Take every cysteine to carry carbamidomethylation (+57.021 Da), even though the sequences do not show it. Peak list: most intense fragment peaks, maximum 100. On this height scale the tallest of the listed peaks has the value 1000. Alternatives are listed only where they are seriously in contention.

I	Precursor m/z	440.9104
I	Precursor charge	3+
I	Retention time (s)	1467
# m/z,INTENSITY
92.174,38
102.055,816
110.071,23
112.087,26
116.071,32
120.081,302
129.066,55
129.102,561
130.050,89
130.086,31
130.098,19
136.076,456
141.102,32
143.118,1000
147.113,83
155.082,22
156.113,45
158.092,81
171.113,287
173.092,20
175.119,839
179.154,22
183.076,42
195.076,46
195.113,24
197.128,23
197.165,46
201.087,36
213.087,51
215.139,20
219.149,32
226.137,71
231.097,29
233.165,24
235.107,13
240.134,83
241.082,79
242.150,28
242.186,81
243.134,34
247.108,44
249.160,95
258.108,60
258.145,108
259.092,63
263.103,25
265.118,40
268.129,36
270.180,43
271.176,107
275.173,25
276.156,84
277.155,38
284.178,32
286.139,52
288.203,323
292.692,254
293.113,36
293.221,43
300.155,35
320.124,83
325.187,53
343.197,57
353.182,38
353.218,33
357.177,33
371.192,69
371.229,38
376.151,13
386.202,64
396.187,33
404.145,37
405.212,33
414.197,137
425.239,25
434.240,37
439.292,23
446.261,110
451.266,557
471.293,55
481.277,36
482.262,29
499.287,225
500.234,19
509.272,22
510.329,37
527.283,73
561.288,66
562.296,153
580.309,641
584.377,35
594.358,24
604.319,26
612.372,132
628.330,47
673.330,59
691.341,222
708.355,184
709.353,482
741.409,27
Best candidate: LKEAGLEEYIR (firm, 99%)
Mods: none
Molecular formula: C59H97N15O19
Bonds covered: 9 of 10
Protein match: Glycerol kinase (glpK, B6ER09)
Residues: 116-126
Taxon: Aliivibrio salmonicida
Observed mass: 1319.709 Da
Order not fixed by the main ion series: A4-G5
Annotated peaks: 143.118 = int GL-CO | 175.119 = y1 | 102.055 = imm E | 580.309 = y4 | 451.266 = y3 | 709.353 = y5 | 136.076 = imm Y | 288.203 = y2 | 171.113 = int GL | 499.287 = b5 | 691.341 = y5-H2O | 562.296 = y4-H2O | 612.372 = b6 | 258.145 = int KE | 271.176 = y2-NH3 | 249.160 = int YI-CO | 240.134 = int KE-H2O | 242.186 = b2 | 158.092 = y1-NH3 | 241.082 = int EE-H2O | 226.137 = y3++ | 371.192 = int EAGL | 386.202 = int KEAG | 259.092 = int EE | 258.108 = int EAG | 471.293 = a5 | 129.066 = int AG | 183.076 = int EA-H2O | 265.118 = int EY-CO | 277.155 = int YI | 371.229 = b3 | 434.240 = y3-NH3 | 201.087 = int EA | 481.277 = b5-H2O | 293.113 = int EY | 300.155 = int GLE | 584.377 = a6 | 243.134 = int LE | 353.218 = b3-H2O | 482.262 = b5-NH3 | 231.097 = int EE-CO | 242.150 = int AGL | 741.409 = b7 | 112.087 = imm R-NH3 | 604.319 = y10++ | 425.239 = b4-NH3 | 594.358 = b6-H2O | 215.139 = int LE-CO | 173.092 = int EA-CO

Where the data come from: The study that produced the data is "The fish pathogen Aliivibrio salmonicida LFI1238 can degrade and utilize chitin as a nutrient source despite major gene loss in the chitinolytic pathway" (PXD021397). Origin (species): Aliivibrio salmonicida LFI1238. Sample conditions: strain: LFI1238; medium: minimal medium with 1% beta-chitin as sole carbon source; time: mid-exponential phase. Digestion was done with trypsin. The instrument in this experiment was Q Exactive; ions were fragmented by HCD.